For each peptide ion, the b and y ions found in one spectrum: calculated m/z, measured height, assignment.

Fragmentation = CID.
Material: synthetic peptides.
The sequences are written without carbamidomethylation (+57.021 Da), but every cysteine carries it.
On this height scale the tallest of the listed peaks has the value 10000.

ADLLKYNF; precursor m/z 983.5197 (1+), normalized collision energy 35
<p m="300.155" h="1200"/> [b3]  <p m="413.239" h="2900"/> [b4]  <p m="443.193" h="200"/> [y3]  <p m="541.334" h="1300"/> [b5]  <p m="571.287" h="3501"/> [y4]  <p m="684.372" h="1300"/> [y5]  <p m="704.398" h="10000"/> [b6]  <p m="797.456" h="5601"/> [y6]  <p m="818.441" h="5698"/> [b7]

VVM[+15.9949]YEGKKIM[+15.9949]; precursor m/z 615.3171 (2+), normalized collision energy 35
<p m="199.144" h="400"/> [b2]  <p m="279.137" h="600"/> [y2]  <p m="346.180" h="1801"/> [b3]  <p m="407.232" h="1400"/> [y3]  <p m="412.205" h="200"/> [b7^2]  <p m="442.731" h="300"/> [y7^2]  <p m="476.252" h="600"/> [b8^2]  <p m="509.243" h="800"/> [b4]  <p m="516.249" h="10000"/> [y8^2]  <p m="532.794" h="2500"/> [b9^2]
<p m="535.327" h="1000"/> [y4]  <p m="565.783" h="2700"/> [y9^2]  <p m="592.349" h="5098"/> [y5]  <p m="638.285" h="800"/> [b5]  <p m="695.307" h="200"/> [b6]  <p m="721.391" h="2100"/> [y6]  <p m="823.402" h="400"/> [b7]  <p m="884.455" h="4600"/> [y7]  <p m="951.497" h="1300"/> [b8]  <p m="1031.490" h="1500"/> [y8]
<p m="1064.581" h="1500"/> [b9]

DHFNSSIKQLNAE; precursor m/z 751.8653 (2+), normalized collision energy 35
<p m="219.098" h="100"/> [y2]  <p m="253.093" h="2000"/> [b2]  <p m="333.140" h="800"/> [y3]  <p m="400.162" h="1700"/> [b3]  <p m="401.180" h="400"/> [b7^2]  <p m="408.235" h="800"/> [y7^2]  <p m="446.225" h="500"/> [y4]  <p m="495.267" h="100"/> [y9^2]  <p m="514.204" h="1200"/> [b4]  <p m="529.257" h="100"/> [b9^2]
<p m="552.288" h="400"/> [y10^2]  <p m="574.283" h="700"/> [y5]  <p m="585.799" h="5200"/> [b10^2]  <p m="601.237" h="1100"/> [b5]  <p m="625.822" h="2000"/> [y11^2]  <p m="642.820" h="2200"/> [b11^2]  <p m="678.339" h="10000"/> [b12^2]  <p m="688.269" h="1200"/> [b6]  <p m="694.352" h="4099"/> [y12^2]  <p m="702.378" h="3401"/> [y6]
<p m="801.353" h="3201"/> [b7]  <p m="815.462" h="1100"/> [y7]  <p m="902.494" h="1100"/> [y8]  <p m="929.448" h="1600"/> [b8]  <p m="989.526" h="1801"/> [y9]  <p m="1057.506" h="700"/> [b9]  <p m="1103.569" h="2800"/> [y10]  <p m="1170.590" h="3101"/> [b10]  <p m="1250.638" h="3101"/> [y11]  <p m="1284.633" h="200"/> [b11]
<p m="1355.670" h="200"/> [b12]

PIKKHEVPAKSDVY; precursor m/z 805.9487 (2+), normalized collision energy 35
<p m="339.239" h="400"/> [b3]  <p m="467.334" h="600"/> [b4]  <p m="500.801" h="100"/> [b9^2]  <p m="564.848" h="500"/> [b10^2]  <p m="608.364" h="300"/> [b11^2]  <p m="611.304" h="500"/> [y5]  <p m="636.833" h="100"/> [y11^2]  <p m="665.878" h="3701"/> [b12^2]  <p m="682.341" h="100"/> [y6]  <p m="700.880" h="1500"/> [y12^2]
<p m="715.412" h="10000"/> [b13^2]  <p m="733.436" h="1000"/> [b6]  <p m="757.422" h="400"/> [y13^2]  <p m="779.393" h="3799"/> [y7]  <p m="832.504" h="4500"/> [b7]  <p m="878.462" h="900"/> [y8]  <p m="929.557" h="100"/> [b8]  <p m="1000.594" h="600"/> [b9]  <p m="1007.504" h="500"/> [y9]  <p m="1128.689" h="600"/> [b10]
<p m="1144.563" h="1899"/> [y10]  <p m="1272.658" h="800"/> [y11]

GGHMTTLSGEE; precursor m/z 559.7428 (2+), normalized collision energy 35
<p m="242.602" h="200"/> [b5^2]  <p m="252.109" h="300"/> [b3]  <p m="277.103" h="800"/> [y2]  <p m="334.124" h="1700"/> [y3]  <p m="349.668" h="400"/> [b7^2]  <p m="383.150" h="800"/> [b4]  <p m="393.184" h="200"/> [b8^2]  <p m="421.157" h="6699"/> [y4]  <p m="484.197" h="2500"/> [b5]  <p m="486.216" h="8501"/> [b10^2]
<p m="502.721" h="500"/> [y9^2]  <p m="531.232" h="5098"/> [y10^2]  <p m="534.241" h="2000"/> [y5]  <p m="585.245" h="1400"/> [b6]  <p m="635.288" h="1200"/> [y6]  <p m="698.329" h="10000"/> [b7]  <p m="736.336" h="800"/> [y7]  <p m="785.361" h="8198"/> [b8]  <p m="842.383" h="2200"/> [b9]  <p m="867.376" h="400"/> [y8]
<p m="971.425" h="9302"/> [b10]

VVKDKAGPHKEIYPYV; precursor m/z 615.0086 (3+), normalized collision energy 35
<p m="199.144" h="167"/> [b2]  <p m="281.150" h="333"/> [y2]  <p m="378.202" h="1666"/> [y3]  <p m="442.266" h="333"/> [b4]  <p m="541.266" h="500"/> [y4]  <p m="570.361" h="1000"/> [b5]  <p m="637.332" h="167"/> [y11^2]  <p m="651.880" h="667"/> [b12^2]  <p m="701.380" h="500"/> [y12^2]  <p m="733.412" h="10000"/> [b13^2]
<p m="758.893" h="1500"/> [y13^2]  <p m="781.938" h="1666"/> [b14^2]  <p m="783.392" h="1000"/> [y6]  <p m="822.941" h="6831"/> [y14^2]  <p m="863.470" h="5000"/> [b15^2]  <p m="872.475" h="833"/> [y15^2]

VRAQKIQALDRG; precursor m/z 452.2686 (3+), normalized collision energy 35
<p m="128.592" h="200"/> [b2^2]  <p m="230.629" h="200"/> [y4^2]  <p m="232.140" h="1899"/> [y2]  <p m="256.177" h="800"/> [b2]  <p m="292.187" h="500"/> [b5^2]  <p m="327.214" h="400"/> [b3]  <p m="330.177" h="900"/> [y6^2]  <p m="347.167" h="1400"/> [y3]  <p m="348.729" h="7798"/> [b6^2]  <p m="386.719" h="1200"/> [y7^2]
<p m="412.759" h="1100"/> [b7^2]  <p m="455.272" h="600"/> [b4]  <p m="460.251" h="2700"/> [y4]  <p m="504.819" h="400"/> [b9^2]  <p m="531.289" h="10000"/> [y5]  <p m="550.315" h="1200"/> [y10^2]  <p m="562.333" h="2300"/> [b10^2]  <p m="583.367" h="7598"/> [b5]  <p m="628.365" h="100"/> [y11^2]  <p m="640.383" h="400"/> [b11^2]
<p m="659.347" h="7700"/> [y6]  <p m="696.452" h="1400"/> [b6]  <p m="772.431" h="900"/> [y7]

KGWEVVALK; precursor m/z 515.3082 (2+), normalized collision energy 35
<p m="147.113" h="500"/> [y1]  <p m="186.124" h="300"/> [b2]  <p m="260.197" h="1100"/> [y2]  <p m="329.710" h="200"/> [y6^2]  <p m="331.234" h="1300"/> [y3]  <p m="350.195" h="200"/> [b6^2]  <p m="372.203" h="400"/> [b3]  <p m="385.713" h="300"/> [b7^2]  <p m="422.750" h="500"/> [y7^2]  <p m="430.302" h="1899"/> [y4]
<p m="442.255" h="600"/> [b8^2]  <p m="451.261" h="600"/> [y8^2]  <p m="501.246" h="1600"/> [b4]  <p m="529.371" h="1400"/> [y5]  <p m="600.314" h="700"/> [b5]  <p m="658.413" h="1600"/> [y6]  <p m="699.382" h="1200"/> [b6]  <p m="770.420" h="2900"/> [b7]  <p m="844.493" h="2100"/> [y7]  <p m="883.504" h="4299"/> [b8]
<p m="901.514" h="10000"/> [y8]

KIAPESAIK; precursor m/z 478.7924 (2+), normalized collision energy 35
<p m="147.113" h="213"/> [y1]  <p m="242.186" h="851"/> [b2]  <p m="260.197" h="106"/> [y2]  <p m="313.223" h="745"/> [b3]  <p m="322.684" h="213"/> [y6^2]  <p m="418.266" h="851"/> [y4]  <p m="539.319" h="319"/> [b5]  <p m="644.361" h="3831"/> [y6]  <p m="697.388" h="532"/> [b7]  <p m="715.398" h="10000"/> [y7]
<p m="810.472" h="1383"/> [b8]  <p m="828.483" h="7021"/> [y8]

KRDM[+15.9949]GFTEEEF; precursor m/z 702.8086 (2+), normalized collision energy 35
<p m="285.203" h="370"/> [b2]  <p m="295.129" h="247"/> [y2]  <p m="400.230" h="1729"/> [b3]  <p m="424.171" h="247"/> [y3]  <p m="426.705" h="247"/> [b7^2]  <p m="491.227" h="988"/> [b8^2]  <p m="547.266" h="1235"/> [b4]  <p m="553.214" h="123"/> [y4]  <p m="555.748" h="2964"/> [b9^2]  <p m="604.287" h="247"/> [b5]
<p m="620.269" h="10000"/> [b10^2]  <p m="654.262" h="370"/> [y5]  <p m="751.356" h="1482"/> [b6]  <p m="852.403" h="494"/> [b7]  <p m="981.446" h="1975"/> [b8]  <p m="1005.387" h="988"/> [y8]  <p m="1110.488" h="1482"/> [b9]  <p m="1120.414" h="123"/> [y9]  <p m="1239.531" h="247"/> [b10]  <p m="1276.515" h="370"/> [y10]

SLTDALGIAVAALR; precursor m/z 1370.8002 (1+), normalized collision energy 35
<p m="600.383" h="200"/> [y6]  <p m="658.341" h="100"/> [b7]  <p m="713.467" h="200"/> [y7]  <p m="770.488" h="200"/> [y8]  <p m="771.425" h="200"/> [b8]  <p m="842.462" h="200"/> [b9]  <p m="883.572" h="200"/> [y9]  <p m="941.530" h="200"/> [b10]  <p m="954.609" h="10000"/> [y10]  <p m="1012.567" h="200"/> [b11]
<p m="1069.636" h="400"/> [y11]  <p m="1083.604" h="300"/> [b12]  <p m="1170.684" h="200"/> [y12]

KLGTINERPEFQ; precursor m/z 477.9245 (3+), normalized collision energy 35
<p m="147.076" h="833"/> [y1]  <p m="242.186" h="312"/> [b2]  <p m="294.145" h="938"/> [y2]  <p m="314.195" h="208"/> [b6^2]  <p m="378.716" h="417"/> [b7^2]  <p m="400.255" h="208"/> [b4]  <p m="456.767" h="3855"/> [b8^2]  <p m="460.217" h="8750"/> [y7^2]  <p m="505.293" h="104"/> [b9^2]  <p m="513.340" h="833"/> [b5]
<p m="516.759" h="312"/> [y8^2]  <p m="520.240" h="1146"/> [y4]  <p m="569.814" h="3542"/> [b10^2]  <p m="627.382" h="208"/> [b6]  <p m="643.349" h="10000"/> [b11^2]  <p m="652.336" h="1666"/> [y11^2]  <p m="676.341" h="417"/> [y5]  <p m="805.384" h="208"/> [y6]